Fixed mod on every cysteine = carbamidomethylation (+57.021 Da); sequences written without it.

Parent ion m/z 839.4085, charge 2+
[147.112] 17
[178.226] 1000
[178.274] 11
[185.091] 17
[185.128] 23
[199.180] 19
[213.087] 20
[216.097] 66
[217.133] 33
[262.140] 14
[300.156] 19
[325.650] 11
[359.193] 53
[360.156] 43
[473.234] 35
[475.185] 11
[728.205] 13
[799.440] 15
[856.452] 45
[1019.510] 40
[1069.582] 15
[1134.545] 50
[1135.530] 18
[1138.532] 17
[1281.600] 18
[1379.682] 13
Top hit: LADPFDYGGGLVNPDK
Reliability: 99%
Other contenders: n/a
Elemental formula: C76H112N18O25
Theoretical neutral mass: 1676.8046 Da
Precursor mass error: -1.3 ppm
Explained intensity: 23%
Bond coverage: 11 of 15
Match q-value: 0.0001
Taxon: Arabidopsis thaliana
Neutral mass: 1676.802 Da
Peak labels:
[147.112] 17 = y1
[178.226] 1000 = unassigned
[178.274] 11 = unassigned
[185.091] 17 = unassigned
[185.128] 23 = b2
[199.180] 19 = unassigned
[213.087] 20 = unassigned
[216.097] 66 = unassigned
[217.133] 33 = unassigned
[262.140] 14 = y2
[300.156] 19 = b3
[325.650] 11 = unassigned
[359.193] 53 = y3
[360.156] 43 = internal-DPF
[473.234] 35 = y4
[475.185] 11 = internal-DPFD
[728.205] 13 = unassigned
[799.440] 15 = y8
[856.452] 45 = y9
[1019.510] 40 = y10
[1069.582] 15 = unassigned
[1134.545] 50 = y11
[1135.530] 18 = unassigned
[1138.532] 17 = unassigned
[1281.600] 18 = y12
[1379.682] 13 = unassigned

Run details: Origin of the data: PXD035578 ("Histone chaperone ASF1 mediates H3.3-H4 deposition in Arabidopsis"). The sample was sourced from Arabidopsis thaliana. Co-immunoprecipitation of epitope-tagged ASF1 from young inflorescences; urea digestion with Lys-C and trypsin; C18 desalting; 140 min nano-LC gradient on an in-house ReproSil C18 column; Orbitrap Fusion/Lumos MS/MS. Sample details: strain: Col-0; method: IP-MS, 140 min gradient, Orbitrap. Enzyme used for proteolysis: trypsin. Tandem mass spectra were obtained by HCD.